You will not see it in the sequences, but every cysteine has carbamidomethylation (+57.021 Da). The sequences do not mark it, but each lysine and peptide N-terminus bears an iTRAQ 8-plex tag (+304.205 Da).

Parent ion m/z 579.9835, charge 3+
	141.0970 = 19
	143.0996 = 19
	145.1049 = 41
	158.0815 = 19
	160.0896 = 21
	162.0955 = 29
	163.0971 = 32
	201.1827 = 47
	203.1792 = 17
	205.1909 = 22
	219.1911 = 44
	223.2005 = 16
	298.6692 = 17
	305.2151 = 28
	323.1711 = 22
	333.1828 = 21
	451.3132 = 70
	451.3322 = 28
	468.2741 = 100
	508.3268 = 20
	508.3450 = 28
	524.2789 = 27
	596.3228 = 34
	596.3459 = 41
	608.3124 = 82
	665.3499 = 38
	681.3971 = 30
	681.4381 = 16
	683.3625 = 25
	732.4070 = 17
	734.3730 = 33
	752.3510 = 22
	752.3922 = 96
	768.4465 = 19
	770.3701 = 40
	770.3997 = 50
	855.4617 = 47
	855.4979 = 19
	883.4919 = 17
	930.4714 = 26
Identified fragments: y1 (451.3132), y3 (681.3971), y4 (768.4465), y5 (855.4617), b1 (468.2741), b2 (596.3459), b3 (683.3625), b4 (770.3997), b5 (883.4919), b3-H2O (665.3499), b4-H2O (752.3922)
Assignment: YQSSLSSTEK
Probability correct: 0.99
PTMs: only the fixed ones | Formula: C61[13C]14H124N18[15N]2O26 | Error: -6.9 ppm | Matched intensity: 40% | Bonds covered: 8 of 9 | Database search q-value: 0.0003 | Protein: Aminopeptidase (ERAP1, A0ABI7WVQ6) | Protein's organism: Felis catus | Residues the ladder does not order: T8-E9

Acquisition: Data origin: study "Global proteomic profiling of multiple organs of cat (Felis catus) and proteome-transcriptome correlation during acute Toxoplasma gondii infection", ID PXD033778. The analysed material came from Felis catus. Experimental condition: time: 7 days post-infection. Protein digestion was performed with trypsin. Tandem mass spectra were obtained on TripleTOF 5600.